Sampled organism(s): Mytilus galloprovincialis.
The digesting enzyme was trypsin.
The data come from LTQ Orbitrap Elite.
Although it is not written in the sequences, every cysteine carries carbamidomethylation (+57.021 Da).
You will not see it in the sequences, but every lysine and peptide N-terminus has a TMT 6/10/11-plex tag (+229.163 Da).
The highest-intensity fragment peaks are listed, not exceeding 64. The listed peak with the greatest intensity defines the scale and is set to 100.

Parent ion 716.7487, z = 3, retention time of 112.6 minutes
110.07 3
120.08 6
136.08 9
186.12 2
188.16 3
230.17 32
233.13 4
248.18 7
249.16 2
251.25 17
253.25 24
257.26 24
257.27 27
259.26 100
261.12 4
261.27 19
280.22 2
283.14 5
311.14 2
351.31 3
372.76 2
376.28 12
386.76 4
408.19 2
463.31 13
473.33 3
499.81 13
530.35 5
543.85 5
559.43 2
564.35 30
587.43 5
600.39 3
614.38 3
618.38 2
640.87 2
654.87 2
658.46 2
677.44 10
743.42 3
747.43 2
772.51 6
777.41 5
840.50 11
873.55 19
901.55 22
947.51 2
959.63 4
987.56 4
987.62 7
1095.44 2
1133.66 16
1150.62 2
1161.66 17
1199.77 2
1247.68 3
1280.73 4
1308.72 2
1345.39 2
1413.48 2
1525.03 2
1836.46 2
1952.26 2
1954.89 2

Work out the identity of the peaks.
y1 = 376.28, y2 = 463.31, y3 = 564.35, y4 = 677.44, y5 = 840.50, y8 = 1247.68, b1 = 587.43, b2 = 658.46, b3 = 772.51, b3(2+) = 386.76, b4 = 901.55, b5(2+) = 499.81, b6 = 1161.66, b7(2+) = 654.87, a1 = 559.43, a4 = 873.55, a6 = 1133.66, internal-PYF = 408.19, immonium F = 120.08, immonium Y = 136.08, tag ion = 230.17

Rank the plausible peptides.
KANEPYFYITSK - very high, 99%

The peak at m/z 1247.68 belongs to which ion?
It is y8 at m/z 1247.68: the last 8 residues (PYFYITSK), charge 1+.

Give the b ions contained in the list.
b1, b2, b3, b4, b5, b6 and b7.

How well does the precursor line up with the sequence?
The mass error is +0.3 ppm, as the calculated m/z is 716.7485.